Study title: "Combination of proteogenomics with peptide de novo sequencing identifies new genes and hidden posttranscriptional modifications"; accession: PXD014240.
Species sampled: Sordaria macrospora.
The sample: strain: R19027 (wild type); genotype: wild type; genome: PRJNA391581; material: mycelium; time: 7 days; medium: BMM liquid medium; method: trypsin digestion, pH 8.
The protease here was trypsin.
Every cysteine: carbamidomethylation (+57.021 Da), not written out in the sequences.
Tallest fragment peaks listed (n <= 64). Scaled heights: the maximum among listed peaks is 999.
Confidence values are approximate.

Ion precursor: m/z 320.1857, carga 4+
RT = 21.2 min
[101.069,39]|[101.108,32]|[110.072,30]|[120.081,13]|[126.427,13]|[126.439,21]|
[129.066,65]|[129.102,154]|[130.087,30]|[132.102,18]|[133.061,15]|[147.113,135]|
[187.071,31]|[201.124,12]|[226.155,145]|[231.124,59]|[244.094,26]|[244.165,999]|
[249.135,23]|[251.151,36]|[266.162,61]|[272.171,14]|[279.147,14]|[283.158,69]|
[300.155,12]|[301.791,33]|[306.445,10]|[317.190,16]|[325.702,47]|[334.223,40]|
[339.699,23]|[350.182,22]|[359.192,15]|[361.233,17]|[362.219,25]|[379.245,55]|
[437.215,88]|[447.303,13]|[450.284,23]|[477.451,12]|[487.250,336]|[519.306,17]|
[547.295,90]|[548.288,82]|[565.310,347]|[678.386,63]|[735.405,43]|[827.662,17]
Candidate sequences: {"KHIADLIGADPK": "firm"}
PTMs: none
Molecular formula: C57H96N16O17
Share of listed intensity explained: 86%
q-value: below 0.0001
Taxon: Sordaria macrospora
Neutral mass: 1276.714 Da
Residues whose order the peaks leave open: K1-H2, G8-A9
Assignments:
[101.069,39] unknown|[101.108,32] a1|[110.072,30] imm. H|[120.081,13] unknown|[126.427,13] unknown|[126.439,21] unknown|
[129.066,65] int(GA)|[129.102,154] y1-H2O|[130.087,30] y1-NH3|[132.102,18] unknown|[133.061,15] unknown|[147.113,135] y1|
[187.071,31] int(AD)|[201.124,12] unknown|[226.155,145] y2-H2O|[231.124,59] unknown|[244.094,26] int(GAD)|[244.165,999] y2|
[249.135,23] b2-NH3|[251.151,36] int(HI)|[266.162,61] b2|[272.171,14] unknown|[279.147,14] unknown|[283.158,69] b5 2+|
[300.155,12] int(IAD)|[301.791,33] unknown|[306.445,10] unknown|[317.190,16] unknown|[325.702,47] unknown|[334.223,40] unknown|
[339.699,23] b6 2+|[350.182,22] unknown|[359.192,15] y3|[361.233,17] b3-H2O|[362.219,25] b3-NH3|[379.245,55] b3|
[437.215,88] int(HIAD)|[447.303,13] unknown|[450.284,23] b4|[477.451,12] unknown|[487.250,336] y5|[519.306,17] unknown|
[547.295,90] b5-H2O|[548.288,82] b5-NH3|[565.310,347] b5|[678.386,63] b6|[735.405,43] unknown|[827.662,17] unknown